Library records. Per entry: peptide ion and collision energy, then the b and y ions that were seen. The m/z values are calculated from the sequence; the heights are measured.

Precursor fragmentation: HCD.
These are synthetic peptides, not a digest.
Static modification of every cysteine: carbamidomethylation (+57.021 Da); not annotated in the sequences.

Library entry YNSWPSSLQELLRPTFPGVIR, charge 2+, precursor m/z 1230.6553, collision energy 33
175.119	100	y(1)
278.114	69	b(2)
288.203	12	y(2)
365.146	68	b(3)
387.271	5	y(3)
541.346	36	y(5)
634.896	14	y(11)(2+)
688.414	8	y(6)
886.515	85	y(8)
955.547	12	y(17)(2+)
1574.796	10	b(13)

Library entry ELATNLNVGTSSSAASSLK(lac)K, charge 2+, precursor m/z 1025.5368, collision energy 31
147.113	15	y(1)
243.134	10	b(2)
314.171	14	b(3)
347.229	14	y(2)
415.219	4	b(4)
460.313	4	y(3)
529.262	12	b(5)
547.345	15	y(4)
634.377	16	y(5)
642.346	8	b(6)
705.414	10	y(6)
756.389	6	b(7)
776.451	5	y(7)
818.431	1	y(16)(2+)
855.457	10	b(8)
863.483	7	y(8)
868.955	3	y(17)(2+)
950.515	9	y(9)
952.484	1	b(19)(2+)
1037.547	17	y(10)
1100.558	1	b(11)
1138.595	14	y(11)
1187.590	1	b(12)
1195.616	100	y(12)
1294.685	24	y(13)
1408.728	31	y(14)
1521.812	8	y(15)
1635.855	8	y(16)
1703.845	1	b(18)
1736.902	1	y(17)
1807.940	1	y(18)

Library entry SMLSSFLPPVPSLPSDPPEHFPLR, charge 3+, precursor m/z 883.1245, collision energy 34
175.119	11	y(1)
219.080	11	b(2)
288.203	1	y(2)
332.164	6	b(3)
335.195	1	y(5)(2+)
385.256	4	y(3)
419.196	3	b(4)
448.243	2	y(7)(2+)
496.769	11	y(8)(2+)
532.324	3	y(4)
646.325	4	y(11)(2+)
669.383	6	y(5)
766.380	1	b(7)
794.910	4	y(14)(2+)
895.478	4	y(7)
941.497	24	y(17)(2+)
992.531	100	y(8)
1194.590	2	y(10)
1291.643	14	y(11)
1588.812	14	y(14)
1687.880	1	y(15)
1784.933	2	y(16)

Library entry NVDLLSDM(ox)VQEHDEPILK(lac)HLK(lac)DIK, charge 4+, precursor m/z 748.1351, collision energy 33
147.113	38	y(1)
214.119	100	b(2)
260.197	95	y(2)
329.146	94	b(3)
375.224	12	y(3)
413.245	8	y(6)(2+)
442.230	20	b(4)
513.303	9	y(7)(2+)
555.314	5	b(5)
575.340	24	y(4)
674.914	20	y(10)(2+)
688.424	27	y(5)
696.044	5	y(16)(3+)
812.409	26	y(19)(3+)
825.483	67	y(6)
850.104	13	y(20)(3+)
865.478	16	y(13)(2+)
929.999	20	y(14)(2+)
994.028	19	y(15)(2+)
1025.599	46	y(7)
1043.563	18	y(16)(2+)
1117.080	7	y(17)(2+)
1138.683	30	y(8)
1174.594	22	y(18)(2+)
1218.110	42	y(19)(2+)
1274.652	21	y(20)(2+)
1348.820	26	y(10)
1477.862	7	y(11)
1592.889	6	y(12)
1729.948	8	y(13)

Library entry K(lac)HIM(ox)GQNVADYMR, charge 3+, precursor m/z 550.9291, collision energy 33
175.119	16	y(1)
235.115	1	y(3)(2+)
299.655	5	b(4)(2+)
306.159	5	y(2)
328.147	1	y(5)(2+)
328.165	3	b(5)(2+)
338.182	20	b(2)
392.195	7	b(6)(2+)
449.216	8	b(7)(2+)
451.266	18	b(3)
469.223	47	y(3)
498.750	7	b(8)(2+)
584.250	40	y(4)
598.302	24	b(4)
655.287	100	y(5)
754.355	12	y(6)
783.382	17	b(6)
868.398	15	y(7)
897.425	36	b(7)
996.493	2	b(8)

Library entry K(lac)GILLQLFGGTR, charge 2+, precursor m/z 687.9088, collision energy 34
175.119	41	y(1)
258.145	48	b(2)
276.167	1	y(2)
333.188	7	y(3)
371.229	100	b(3)
390.210	17	y(4)
484.313	17	b(4)
537.278	30	y(5)
597.397	2	b(5)
650.362	31	y(6)
725.456	2	b(6)
778.421	63	y(7)
891.505	82	y(8)
1004.589	77	y(9)
1117.673	21	y(10)
1174.694	28	y(11)

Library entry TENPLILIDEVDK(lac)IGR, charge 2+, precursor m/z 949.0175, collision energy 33
175.119	3	y(1)
231.098	15	b(2)
232.140	10	y(2)
345.140	14	b(3)
345.224	5	y(3)
442.193	10	b(4)
545.341	22	y(4)
555.277	11	b(5)
660.367	8	y(5)
668.361	9	b(6)
759.436	9	y(6)
776.951	1	y(13)(2+)
781.445	4	b(7)
888.479	23	y(7)
894.529	1	b(8)
1003.505	50	y(8)
1009.556	1	b(9)
1116.589	56	y(9)
1229.674	100	y(10)
1342.758	38	y(11)
1455.842	7	y(12)
1552.895	19	y(13)
1666.937	2	y(14)

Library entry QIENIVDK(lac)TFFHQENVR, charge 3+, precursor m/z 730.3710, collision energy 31
175.119	64	y(1)
242.150	33	b(2)
274.187	15	y(2)
323.169	4	y(5)(2+)
371.193	25	b(3)
388.230	8	y(3)
391.699	29	y(6)(2+)
465.233	17	y(7)(2+)
485.235	23	b(4)
517.273	24	y(4)
538.767	12	y(8)(2+)
589.291	28	y(9)(2+)
598.320	13	b(5)
645.331	59	y(5)
689.349	48	y(10)(2+)
704.361	2	b(11)(2+)
746.863	90	y(11)(2+)
782.390	73	y(6)
796.397	100	y(12)(2+)
852.939	14	y(13)(2+)
909.960	24	y(14)(2+)
929.459	45	y(7)
974.482	38	y(15)(2+)
1076.527	32	y(8)
1177.575	33	y(9)
1377.691	2	y(10)
1407.715	1	b(11)
1492.718	10	y(11)
1591.786	7	y(12)

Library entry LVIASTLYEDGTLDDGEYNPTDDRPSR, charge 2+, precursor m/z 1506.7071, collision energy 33
175.119	35	y(1)
213.160	30	b(2)
326.244	20	b(3)
359.204	84	y(3)
484.313	18	b(5)
515.305	100	y(4)
630.332	95	y(5)
761.332	29	y(13)(2+)
954.422	94	y(17)(2+)
1406.630	47	y(12)

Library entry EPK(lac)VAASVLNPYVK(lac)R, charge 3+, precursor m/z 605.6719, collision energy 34
175.119	13	y(1)
227.103	1	b(2)
367.713	27	y(5)(2+)
375.235	9	y(2)
378.200	1	b(7)(2+)
424.735	1	y(6)(2+)
427.219	5	b(3)
474.303	24	y(3)
481.277	2	y(7)(2+)
526.287	4	b(4)
597.324	3	b(5)
637.367	21	y(4)
668.361	6	b(6)
734.420	100	y(5)
755.393	9	b(7)
848.462	32	y(6)
854.462	4	b(8)
961.547	7	y(7)
967.546	1	b(9)

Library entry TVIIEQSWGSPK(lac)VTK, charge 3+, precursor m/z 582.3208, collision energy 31
147.113	43	y(1)
201.123	100	b(2)
248.160	10	y(2)
314.207	27	b(3)
322.703	5	y(5)(2+)
366.219	2	y(6)(2+)
427.292	25	b(4)
547.345	9	y(4)
556.334	2	b(5)
644.398	44	y(5)
731.430	22	y(6)
772.920	6	y(13)(2+)
788.451	85	y(7)
974.531	18	y(8)
1061.563	7	y(9)
1101.557	1	b(10)

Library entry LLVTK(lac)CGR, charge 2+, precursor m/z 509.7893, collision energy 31
175.119	9	y(1)
227.175	100	b(2)
232.140	5	y(2)
314.207	5	b(5)(2+)
326.244	6	b(3)
396.705	1	y(6)(2+)
422.733	1	b(7)(2+)
427.292	2	b(4)
627.408	1	b(5)
693.335	1	y(5)
787.438	1	b(6)
844.460	1	b(7)

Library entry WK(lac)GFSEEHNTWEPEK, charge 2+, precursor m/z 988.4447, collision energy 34
147.113	26	y(1)
276.155	13	y(2)
373.208	100	y(3)
387.203	27	b(2)
444.224	25	b(3)
502.251	12	y(4)
591.293	4	b(4)
789.378	10	y(6)
895.405	4	y(14)(2+)
903.421	16	y(7)
1040.480	11	y(8)
1073.469	7	b(8)
1169.522	10	y(9)
1187.512	7	b(9)
1288.559	8	b(10)
1385.597	14	y(11)
1474.639	5	b(11)
1532.665	5	y(12)
1589.687	27	y(13)
1603.681	7	b(12)